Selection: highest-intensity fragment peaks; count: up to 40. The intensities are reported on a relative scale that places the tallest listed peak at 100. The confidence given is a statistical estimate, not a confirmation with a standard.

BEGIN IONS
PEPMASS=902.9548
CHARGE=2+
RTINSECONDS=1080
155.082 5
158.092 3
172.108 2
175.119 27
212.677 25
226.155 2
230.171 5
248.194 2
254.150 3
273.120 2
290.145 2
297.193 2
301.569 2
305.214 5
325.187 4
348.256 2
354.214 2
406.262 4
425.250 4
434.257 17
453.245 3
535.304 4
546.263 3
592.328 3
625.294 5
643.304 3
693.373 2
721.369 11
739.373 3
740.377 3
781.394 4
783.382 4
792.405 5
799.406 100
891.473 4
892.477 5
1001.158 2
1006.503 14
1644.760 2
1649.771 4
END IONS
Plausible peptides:
* [TMTpro]-ETGEAVDPGVAGAGDR	0.99
Elemental formula: C68[13C]7H122N20[15N]2O29 | Precursor error: +1.5 ppm | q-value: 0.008 | Species: Rattus norvegicus | Observed mass: 1803.895 Da | Order not fixed by the main ion series: P8-V10, A11-G14
Marked peaks: [(155.082, "int. PG"), (158.092, "y(1)-NH3"), (175.119, "y(1)"), (254.150, "int. PGV"), (273.120, "y(2)-NH3"), (290.145, "y(2)"), (305.214, "tag ion"), (325.187, "int. PGVA"), (406.262, "a(1)"), (434.257, "b(1)"), (453.245, "int. PGVAGA"), (535.304, "b(2)"), (546.263, "y(6)"), (592.328, "b(3)"), (693.373, "a(4)"), (721.369, "b(4)"), (781.394, "y(9)-H2O"), (792.405, "b(5)"), (799.406, "y(9)"), (891.473, "b(6)"), (1006.503, "b(7)")]

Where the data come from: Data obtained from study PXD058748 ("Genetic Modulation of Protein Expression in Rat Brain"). Taxon: Rattus norvegicus. Sample details: material: whole brain. Enzymatic digestion was performed using trypsin. Acquisition: HCD on Orbitrap Fusion.